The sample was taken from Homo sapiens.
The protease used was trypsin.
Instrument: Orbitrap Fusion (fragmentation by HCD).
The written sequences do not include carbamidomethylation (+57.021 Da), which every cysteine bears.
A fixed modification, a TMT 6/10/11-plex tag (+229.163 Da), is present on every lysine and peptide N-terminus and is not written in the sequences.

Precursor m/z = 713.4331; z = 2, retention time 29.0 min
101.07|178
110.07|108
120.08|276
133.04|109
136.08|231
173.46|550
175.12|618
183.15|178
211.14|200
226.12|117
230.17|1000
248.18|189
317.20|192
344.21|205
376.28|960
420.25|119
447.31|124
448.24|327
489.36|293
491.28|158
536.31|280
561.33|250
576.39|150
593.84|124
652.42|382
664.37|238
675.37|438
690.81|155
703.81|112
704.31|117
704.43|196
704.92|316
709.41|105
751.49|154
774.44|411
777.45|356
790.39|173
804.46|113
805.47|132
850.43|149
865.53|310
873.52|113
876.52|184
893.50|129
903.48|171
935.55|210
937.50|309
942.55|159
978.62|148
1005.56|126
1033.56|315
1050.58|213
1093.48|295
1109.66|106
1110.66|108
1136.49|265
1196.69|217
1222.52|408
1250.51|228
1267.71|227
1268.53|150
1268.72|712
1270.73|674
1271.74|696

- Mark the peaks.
  376.28 (y_1), 489.36 (y_2), 652.42 (y_3), 751.49 (y_4), 865.53 (y_5), 978.62 (y_6), 1109.66 (y_7), 317.20 (b_1), 448.24 (b_2), 561.33 (b_3), 675.37 (b_4), 774.44 (b_5), 937.50 (b_6), 1050.58 (b_7), 1033.56 (b_7-17), 420.25 (a_2), 704.43 (precursor-18(2+)), 704.92 (precursor-17(2+)), 136.08 (immonium Y), 230.17 (cleaved tag), 1110.66 (y_7 13C)

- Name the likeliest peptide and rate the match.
  SMLNVYLK
How sure: secure

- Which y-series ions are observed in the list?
  y1, y2, y3, y4, y5, y6 and y7.

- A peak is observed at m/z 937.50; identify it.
  The ion at m/z 937.50 is b_6, corresponding to the first 6 residues (SMLNVY), charge 1+.